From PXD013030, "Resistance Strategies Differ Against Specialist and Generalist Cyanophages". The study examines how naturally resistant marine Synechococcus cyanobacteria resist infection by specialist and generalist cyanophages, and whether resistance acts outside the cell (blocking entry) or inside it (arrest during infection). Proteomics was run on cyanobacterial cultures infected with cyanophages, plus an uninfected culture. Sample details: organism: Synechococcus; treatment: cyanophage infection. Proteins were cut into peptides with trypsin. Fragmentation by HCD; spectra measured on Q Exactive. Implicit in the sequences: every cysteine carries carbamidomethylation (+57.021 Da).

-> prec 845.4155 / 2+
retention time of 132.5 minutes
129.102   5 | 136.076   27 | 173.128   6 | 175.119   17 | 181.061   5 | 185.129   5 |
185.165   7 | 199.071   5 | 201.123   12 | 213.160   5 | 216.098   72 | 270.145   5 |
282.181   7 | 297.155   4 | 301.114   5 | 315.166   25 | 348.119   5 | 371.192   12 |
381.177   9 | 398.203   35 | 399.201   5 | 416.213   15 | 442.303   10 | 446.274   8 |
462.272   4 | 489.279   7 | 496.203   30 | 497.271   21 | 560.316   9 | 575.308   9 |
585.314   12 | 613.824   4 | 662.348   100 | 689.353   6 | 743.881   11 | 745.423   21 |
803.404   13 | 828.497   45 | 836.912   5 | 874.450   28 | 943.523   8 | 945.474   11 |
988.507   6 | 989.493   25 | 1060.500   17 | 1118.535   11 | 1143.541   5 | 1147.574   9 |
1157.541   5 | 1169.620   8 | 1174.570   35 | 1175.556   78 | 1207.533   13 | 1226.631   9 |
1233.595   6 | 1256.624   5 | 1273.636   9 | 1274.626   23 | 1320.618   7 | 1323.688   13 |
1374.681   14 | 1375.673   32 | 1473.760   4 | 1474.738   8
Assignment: SQVTVGEN[+0.9840]EGIESALR
Probability correct: 0.98
PTMs: deamidation on N8
Elemental formula: C69H116N20O29
Monoisotopic mass: 1688.8217 Da
Mass error: -3.1 ppm
Intensity explained: 45%
Backbone bonds with an ion: 10 of 15
Observed mass: 1688.816 Da
Order taken from the database: S1-Q2, N8-E9, G10-I11, S13-L15
Fragment annotation: 1175.556 [y11]; 216.098 [b2]; 398.203 [b4-H2O]; 1375.673 [y13]; 989.493 [y9]; 315.166 [b3]; 1274.626 [y12]; 745.423 [y7]; 497.271 [b5-H2O]; 175.119 [y1]; 416.213 [b4]; 201.123 [internal VT]; 1118.535 [y10]; 575.308 [y5]; 446.274 [y4]; 1474.738 [y14]; 173.128 [internal VT-CO]; 836.912 [precursor-NH3²⁺]; 1157.541 [y11-H2O]; 185.129 [internal AL]; 1256.624 [y12-H2O]; 199.071 [b2-NH3]; 297.155 [b3-H2O]